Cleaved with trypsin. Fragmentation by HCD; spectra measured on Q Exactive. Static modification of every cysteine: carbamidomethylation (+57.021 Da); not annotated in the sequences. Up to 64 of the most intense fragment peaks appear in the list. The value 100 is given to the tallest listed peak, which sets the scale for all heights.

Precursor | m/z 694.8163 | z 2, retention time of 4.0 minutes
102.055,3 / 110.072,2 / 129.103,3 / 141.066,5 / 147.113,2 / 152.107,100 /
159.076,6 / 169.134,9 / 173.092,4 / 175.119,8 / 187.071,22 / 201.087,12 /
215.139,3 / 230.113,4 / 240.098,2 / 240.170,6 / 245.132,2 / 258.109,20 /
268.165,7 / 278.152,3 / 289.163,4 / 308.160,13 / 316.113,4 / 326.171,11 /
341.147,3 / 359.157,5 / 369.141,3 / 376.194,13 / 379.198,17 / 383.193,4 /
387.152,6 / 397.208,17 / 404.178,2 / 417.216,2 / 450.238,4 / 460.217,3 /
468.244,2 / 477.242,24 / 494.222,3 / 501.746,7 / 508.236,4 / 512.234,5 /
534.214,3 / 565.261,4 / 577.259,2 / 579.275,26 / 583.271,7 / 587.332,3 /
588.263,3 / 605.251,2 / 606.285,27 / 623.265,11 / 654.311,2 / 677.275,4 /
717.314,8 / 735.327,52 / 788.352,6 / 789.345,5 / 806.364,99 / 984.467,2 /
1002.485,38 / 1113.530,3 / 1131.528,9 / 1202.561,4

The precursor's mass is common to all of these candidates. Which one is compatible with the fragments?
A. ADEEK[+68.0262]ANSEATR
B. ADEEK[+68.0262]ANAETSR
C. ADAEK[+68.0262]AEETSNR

Select C (ADAEK[+68.0262]AEETSNR). Ion types: b and y; matched: 4 for A, 4 for B and 16 for C.

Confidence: 99%
Interpreted peaks: {"y1": 175.119, "y2": 289.163, "y3": 376.194, "y4": 477.242, "y5": 606.285, "y6": 735.327, "y7": 806.364, "y8": 1002.485, "y8^2+": 501.746, "y9": 1131.528, "y10": 1202.561, "b2": 187.071, "b3": 258.109, "b4": 387.152, "b5": 583.271, "b6": 654.311, "y4-17": 460.217, "y6-18": 717.314, "y7-18": 788.352, "y7-17": 789.345, "y8-18": 984.467, "b3-18": 240.098, "b4-18": 369.141, "b5-18": 565.261, "a2": 159.076, "a3": 230.113, "a4": 359.157, "int AE-28": 173.092, "int AE": 201.087, "int K[+68.0262]A-28": 240.170, "int K[+68.0262]A": 268.165, "int EK[+68.0262]-18": 308.160, "int DAE": 316.113, "int EK[+68.0262]": 326.171, "int AEK[+68.0262]-18": 379.198, "int AEK[+68.0262]": 397.208, "int AEK[+68.0262]A": 468.244, "int DAEK[+68.0262]": 512.234, "immonium E": 102.055}